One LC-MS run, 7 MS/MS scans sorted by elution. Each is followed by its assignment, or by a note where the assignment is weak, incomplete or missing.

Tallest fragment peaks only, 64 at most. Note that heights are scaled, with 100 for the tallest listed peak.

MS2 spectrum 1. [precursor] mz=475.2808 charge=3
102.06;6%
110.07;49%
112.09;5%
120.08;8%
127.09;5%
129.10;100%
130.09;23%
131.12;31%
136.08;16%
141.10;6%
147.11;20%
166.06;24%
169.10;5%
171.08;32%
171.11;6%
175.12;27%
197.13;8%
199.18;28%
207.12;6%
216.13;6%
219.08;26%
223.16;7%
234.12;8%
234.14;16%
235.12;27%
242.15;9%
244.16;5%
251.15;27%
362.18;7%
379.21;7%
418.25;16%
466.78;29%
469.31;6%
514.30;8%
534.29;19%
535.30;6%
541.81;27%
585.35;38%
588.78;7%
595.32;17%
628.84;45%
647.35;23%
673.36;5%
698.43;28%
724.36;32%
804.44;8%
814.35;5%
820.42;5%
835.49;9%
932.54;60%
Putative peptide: LQLHPHIANRPK (0.99)
Peaks accounted for: H immonium 110.07 | R-17 immonium 112.09 | y1-18 129.10 | y1-17 130.09 | y1 147.11 | b2 242.15 | y2 244.16 | int QLH 379.21 | y7^2 418.25 | y8^2 466.78 | y4 514.30 | y9^2 535.30 | y5 585.35 | y11-17^2 647.35 | y6 698.43 | y7 835.49 | y8 932.54

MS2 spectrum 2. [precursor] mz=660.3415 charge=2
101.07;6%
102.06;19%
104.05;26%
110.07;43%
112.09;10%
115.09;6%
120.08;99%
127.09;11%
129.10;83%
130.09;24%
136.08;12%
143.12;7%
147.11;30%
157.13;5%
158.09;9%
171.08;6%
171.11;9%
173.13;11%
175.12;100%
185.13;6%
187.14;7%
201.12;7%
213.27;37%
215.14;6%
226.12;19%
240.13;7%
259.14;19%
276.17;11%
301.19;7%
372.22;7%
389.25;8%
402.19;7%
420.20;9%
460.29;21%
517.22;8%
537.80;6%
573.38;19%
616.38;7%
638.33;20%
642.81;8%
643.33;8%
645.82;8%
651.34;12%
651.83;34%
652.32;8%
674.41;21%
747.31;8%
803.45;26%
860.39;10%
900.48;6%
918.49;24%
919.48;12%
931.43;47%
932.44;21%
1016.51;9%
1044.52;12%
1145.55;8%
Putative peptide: MNRDETIAITR (0.99)
Peaks accounted for: E immonium 102.06 | M immonium 104.05 | R-17 immonium 112.09 | int IA-28 157.13 | y1-17 158.09 | y1 175.12 | int IA 185.13 | int TI-28 187.14 | int TI 215.14 | y2-17 259.14 | y2 276.17 | y3-17 372.22 | y3 389.25 | b3 402.19 | y4 460.29 | b4 517.22 | y9^2 537.80 | y5 573.38 | prec-18^2 651.34 | prec-17^2 651.83 | y6 674.41 | b6 747.31 | y7 803.45 | b7 860.39 | y8-18 900.48 | y8 918.49 | b8 931.43 | a9 1016.51 | b9 1044.52 | b10 1145.55

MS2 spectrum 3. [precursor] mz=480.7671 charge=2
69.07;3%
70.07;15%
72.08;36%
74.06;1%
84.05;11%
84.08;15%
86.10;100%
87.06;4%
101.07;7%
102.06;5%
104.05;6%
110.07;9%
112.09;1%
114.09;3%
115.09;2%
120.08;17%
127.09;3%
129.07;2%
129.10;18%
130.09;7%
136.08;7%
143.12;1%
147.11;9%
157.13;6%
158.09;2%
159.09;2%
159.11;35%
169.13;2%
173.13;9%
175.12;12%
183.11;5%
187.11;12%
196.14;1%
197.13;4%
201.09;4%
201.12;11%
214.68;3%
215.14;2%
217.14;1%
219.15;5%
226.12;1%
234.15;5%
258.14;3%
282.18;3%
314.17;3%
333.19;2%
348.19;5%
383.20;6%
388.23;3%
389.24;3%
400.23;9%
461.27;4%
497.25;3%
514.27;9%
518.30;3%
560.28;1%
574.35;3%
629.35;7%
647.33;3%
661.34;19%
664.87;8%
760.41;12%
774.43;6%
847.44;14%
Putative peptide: ISVFNPQR (0.99)
Peaks accounted for: P immonium 70.07 | V immonium 72.08 | Q-17 immonium 84.05 | L/I immonium 86.10 | N immonium 87.06 | Q immonium 101.07 | R-17 immonium 112.09 | F immonium 120.08 | y1-17 158.09 | int SV-28 159.11 | a2 173.13 | y1 175.12 | b2-18 183.11 | int SV 187.11 | b2 201.12 | int PQ 226.12 | b3-18 282.18 | y3-17 383.20 | y3 400.23 | y4-17 497.25 | y4 514.27 | y5 661.34 | y6 760.41 | y7 847.44

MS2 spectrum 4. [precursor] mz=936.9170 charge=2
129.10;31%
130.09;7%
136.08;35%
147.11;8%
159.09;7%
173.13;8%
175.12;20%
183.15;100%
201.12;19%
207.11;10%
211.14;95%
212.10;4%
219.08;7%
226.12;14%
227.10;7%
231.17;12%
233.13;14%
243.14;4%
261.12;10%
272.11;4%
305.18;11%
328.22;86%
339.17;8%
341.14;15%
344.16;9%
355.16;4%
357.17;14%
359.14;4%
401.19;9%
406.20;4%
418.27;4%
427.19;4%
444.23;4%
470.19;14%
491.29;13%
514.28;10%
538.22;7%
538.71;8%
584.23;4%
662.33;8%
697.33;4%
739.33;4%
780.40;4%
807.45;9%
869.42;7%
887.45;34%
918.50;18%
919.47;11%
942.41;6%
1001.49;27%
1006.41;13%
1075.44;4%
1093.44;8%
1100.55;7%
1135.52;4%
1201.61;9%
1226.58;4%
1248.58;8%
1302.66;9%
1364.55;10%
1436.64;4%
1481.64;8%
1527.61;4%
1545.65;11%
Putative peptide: NKDNM(ox)C(cam)GVASMASYPIV (0.45) or NKDNM(ox)C(cam)GVASMASYPLV (0.45)
The I/L forms fit the peaks equally well.
Peaks accounted for under the best match: Y immonium 136.08 | b2-17 226.12 | y2 231.17 | y3 328.22 | b3-17 341.14 | y4 491.29 | b10-18^2 538.22 | b10-17^2 538.71 | y7 780.40 | b9-64 942.41 | b9 1006.41 | b10-18 1075.44 | b10 1093.44 | b13-18 1364.55 | b14-18 1527.61

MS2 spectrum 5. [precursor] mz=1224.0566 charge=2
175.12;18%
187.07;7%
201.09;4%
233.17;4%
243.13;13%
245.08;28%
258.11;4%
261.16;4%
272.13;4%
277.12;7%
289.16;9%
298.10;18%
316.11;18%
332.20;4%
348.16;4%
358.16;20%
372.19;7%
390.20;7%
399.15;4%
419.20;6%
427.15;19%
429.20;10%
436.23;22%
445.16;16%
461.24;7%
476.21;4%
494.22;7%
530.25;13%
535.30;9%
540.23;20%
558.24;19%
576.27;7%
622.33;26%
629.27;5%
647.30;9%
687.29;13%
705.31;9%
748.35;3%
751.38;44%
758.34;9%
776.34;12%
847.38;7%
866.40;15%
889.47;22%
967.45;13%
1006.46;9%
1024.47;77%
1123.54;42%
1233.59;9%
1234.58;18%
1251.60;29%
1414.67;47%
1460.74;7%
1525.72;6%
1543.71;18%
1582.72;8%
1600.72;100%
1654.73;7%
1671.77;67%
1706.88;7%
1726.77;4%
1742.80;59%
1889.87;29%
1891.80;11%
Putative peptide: EADELFAAGEYQVGTDESVFNR (0.99)
Peaks accounted for: y1 175.12 | int AD 187.07 | b2 201.09 | int LF-28 233.17 | int EL 243.13 | int DE 245.08 | int AGE 258.11 | int LF 261.16 | y2 289.16 | b3-18 298.10 | b3 316.11 | int LFA 332.20 | int DEL 358.16 | int ELF-18 372.19 | int ELF 390.20 | y3-17 419.20 | b4-18 427.15 | int ADEL 429.20 | y3 436.23 | b4 445.16 | int ELFA 461.24 | a5 530.25 | y4 535.30 | b5-18 540.23 | b5 558.24 | y5 622.33 | b6-18 687.29 | b6 705.31 | a7 748.35 | y6 751.38 | b7-18 758.34 | b7 776.34 | b8 847.38 | y7 866.40 | y8 967.45 | y9-18 1006.46 | y9 1024.47 | y10 1123.54 | y11-18 1233.59 | y11-17 1234.58 | y11 1251.60 | y12 1414.67 | y13 1543.71 | y14-18 1582.72 | y14 1600.72 | y15-17 1654.73 | y15 1671.77 | y16 1742.80 | y17 1889.87

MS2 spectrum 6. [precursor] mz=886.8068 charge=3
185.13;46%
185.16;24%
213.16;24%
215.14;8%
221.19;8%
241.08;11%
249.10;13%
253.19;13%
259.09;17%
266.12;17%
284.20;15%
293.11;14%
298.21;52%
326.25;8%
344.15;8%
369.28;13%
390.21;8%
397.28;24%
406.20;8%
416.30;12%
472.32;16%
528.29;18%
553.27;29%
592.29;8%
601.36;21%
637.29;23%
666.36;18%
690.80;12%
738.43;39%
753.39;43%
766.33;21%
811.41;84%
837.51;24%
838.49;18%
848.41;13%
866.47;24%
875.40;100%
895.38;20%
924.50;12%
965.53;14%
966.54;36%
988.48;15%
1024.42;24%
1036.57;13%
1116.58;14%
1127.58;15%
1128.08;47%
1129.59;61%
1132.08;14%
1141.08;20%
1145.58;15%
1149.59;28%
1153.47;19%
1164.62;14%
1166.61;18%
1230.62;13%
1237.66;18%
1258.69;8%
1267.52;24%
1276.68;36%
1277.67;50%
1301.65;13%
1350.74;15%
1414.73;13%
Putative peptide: LAIVLEYVEDVLANKIPADNVM(ox)GR (0.90)
Peaks accounted for: b2 185.13 | int AIV 284.20 | b3 298.21 | int IVL 326.25 | int VED 344.15 | a4 369.28 | b4 397.28 | int LEY 406.20 | y5-64 528.29 | y5 592.29 | y8-64 811.41 | y8 875.40 | y9 988.48 | y10 1116.58 | b10-18 1127.58 | y11 1230.62 | y22^2 1237.66 | y12 1301.65 | y13-64 1350.74 | y13 1414.73
Apparently also in the isolation window: HQEEIEEEENLFYEVHEVVVR (3+), giving b2 266.12 | y4 472.32 | y5 601.36 | y6 738.43 | b6 766.33 | b7 895.38 | y8 966.54 | b8 1024.42 | y9 1129.59 | b9 1153.47

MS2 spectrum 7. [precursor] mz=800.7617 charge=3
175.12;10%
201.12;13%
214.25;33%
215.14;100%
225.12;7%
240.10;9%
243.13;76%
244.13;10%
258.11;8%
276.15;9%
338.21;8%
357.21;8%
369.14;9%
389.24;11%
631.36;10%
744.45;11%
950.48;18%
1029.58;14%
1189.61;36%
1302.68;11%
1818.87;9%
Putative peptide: EIIEQELDKIC(cam)GEVLELLEK (0.90)
Peaks accounted for: a2 215.14 | b2-18 225.12 | int EQ-18 240.10 | b2 243.13 | b2 M+1 244.13 | int EQ 258.11 | y2 276.15 | b3-18 338.21 | int LDK 357.21 | y3 389.24 | y5 631.36 | y6 744.45 | y9 1029.58 | y10 1189.61 | y11 1302.68

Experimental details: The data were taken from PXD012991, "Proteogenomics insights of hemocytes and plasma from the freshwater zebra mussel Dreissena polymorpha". Sample species: Dreissena polymorpha. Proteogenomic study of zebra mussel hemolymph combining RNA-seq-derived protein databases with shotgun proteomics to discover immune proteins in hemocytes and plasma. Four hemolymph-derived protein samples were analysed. The proteins were cleaved with trypsin. Data were collected on Q Exactive.